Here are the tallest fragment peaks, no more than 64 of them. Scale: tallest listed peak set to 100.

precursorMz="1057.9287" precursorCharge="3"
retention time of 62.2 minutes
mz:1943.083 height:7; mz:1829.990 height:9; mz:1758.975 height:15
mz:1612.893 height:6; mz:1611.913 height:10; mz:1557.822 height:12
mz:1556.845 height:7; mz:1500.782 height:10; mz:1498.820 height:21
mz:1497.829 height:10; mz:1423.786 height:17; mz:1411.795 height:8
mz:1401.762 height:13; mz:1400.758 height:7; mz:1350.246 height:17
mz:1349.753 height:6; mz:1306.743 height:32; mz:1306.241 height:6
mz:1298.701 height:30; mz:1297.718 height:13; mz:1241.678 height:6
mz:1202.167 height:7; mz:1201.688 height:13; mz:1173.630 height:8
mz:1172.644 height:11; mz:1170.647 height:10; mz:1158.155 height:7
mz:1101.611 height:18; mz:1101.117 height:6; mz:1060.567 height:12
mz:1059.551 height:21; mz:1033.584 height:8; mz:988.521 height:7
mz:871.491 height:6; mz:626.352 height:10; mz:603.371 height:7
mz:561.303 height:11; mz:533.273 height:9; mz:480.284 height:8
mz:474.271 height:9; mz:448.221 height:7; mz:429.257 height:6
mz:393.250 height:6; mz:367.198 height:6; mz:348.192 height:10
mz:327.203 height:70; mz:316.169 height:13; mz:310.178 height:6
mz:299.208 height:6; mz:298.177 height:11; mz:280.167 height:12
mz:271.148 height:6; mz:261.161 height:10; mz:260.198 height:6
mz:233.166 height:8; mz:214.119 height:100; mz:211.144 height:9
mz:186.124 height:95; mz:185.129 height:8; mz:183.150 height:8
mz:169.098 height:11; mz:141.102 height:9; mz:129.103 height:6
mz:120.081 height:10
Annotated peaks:
260.198	y2
603.371	y5
1297.718	y12
1497.829	y14
1101.117	y21++
1306.241	y25++
1349.753	y26++
214.119	b2
327.203	b3
474.271	b4
561.303	b5
129.103	y1-H2O
310.178	b3-NH3
186.124	a2
299.208	a3
183.150	int(PL-CO)
185.129	int(AL)
211.144	int(PL)
233.166	int(IF-CO)
261.161	int(IF)
280.167	int(SPL-H2O)
298.177	int(SPL)
348.192	int(IFS)
120.081	Imm-F
1350.246	y26++ M+1
Putative IDs:
* NVIFSPLSISTALAFLSLGAHNTTLTEILK	90%
Mods: none | Share of listed intensity explained: 52% | Bond coverage: 9 of 29 | Stretches of unproven order: N1-V2, P6-I9, S10-L16, S17-L18, G19-L25, T26-I28, L29-K30

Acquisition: Species sampled: Homo sapiens. The digestion used trypsin. Which fragmentation method? HCD.